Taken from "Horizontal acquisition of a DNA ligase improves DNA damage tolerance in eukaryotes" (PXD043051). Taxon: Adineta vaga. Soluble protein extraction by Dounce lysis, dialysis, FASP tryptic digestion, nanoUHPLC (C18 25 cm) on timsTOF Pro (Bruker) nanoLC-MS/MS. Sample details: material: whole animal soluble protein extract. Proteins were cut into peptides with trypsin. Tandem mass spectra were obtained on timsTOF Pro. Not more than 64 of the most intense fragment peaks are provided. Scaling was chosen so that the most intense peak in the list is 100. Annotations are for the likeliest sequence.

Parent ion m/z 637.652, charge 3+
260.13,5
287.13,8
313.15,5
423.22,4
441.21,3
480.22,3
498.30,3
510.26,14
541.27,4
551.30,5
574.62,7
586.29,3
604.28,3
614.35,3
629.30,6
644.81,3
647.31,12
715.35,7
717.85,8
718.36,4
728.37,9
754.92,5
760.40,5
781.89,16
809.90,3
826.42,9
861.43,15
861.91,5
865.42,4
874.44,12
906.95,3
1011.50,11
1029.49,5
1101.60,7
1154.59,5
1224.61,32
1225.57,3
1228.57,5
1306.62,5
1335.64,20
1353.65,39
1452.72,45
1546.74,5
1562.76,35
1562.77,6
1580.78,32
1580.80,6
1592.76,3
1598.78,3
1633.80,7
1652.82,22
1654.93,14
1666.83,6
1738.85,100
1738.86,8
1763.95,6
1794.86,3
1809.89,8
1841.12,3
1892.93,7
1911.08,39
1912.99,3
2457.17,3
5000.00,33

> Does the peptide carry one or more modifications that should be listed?
None.

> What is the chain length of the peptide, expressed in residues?
The peptide is 18 residues long.

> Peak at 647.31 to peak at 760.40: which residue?
The gap equals 113.09 and corresponds to leucine or isoleucine (L/I), which has a residue mass of 113.08.

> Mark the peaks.
b3 260.13; int. SAQ 287.13; b4-H2O 313.15; y3 423.22; b5-H2O 441.21; y4 510.26; y5-H2O 629.30; y5 647.31; y6 760.40; y14-H2O^2 781.89; y15^2 826.42; y7 874.44; y8 1011.50; y11 1224.61; y12-H2O 1335.64; y12 1353.65; y13 1452.72; y14-H2O 1562.77; y14 1580.78; y15-H2O 1633.80; y16 1738.85; y17 1809.89

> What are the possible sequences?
{"TASAQVEGGVHNLHSFEK": "very strong, 99%"}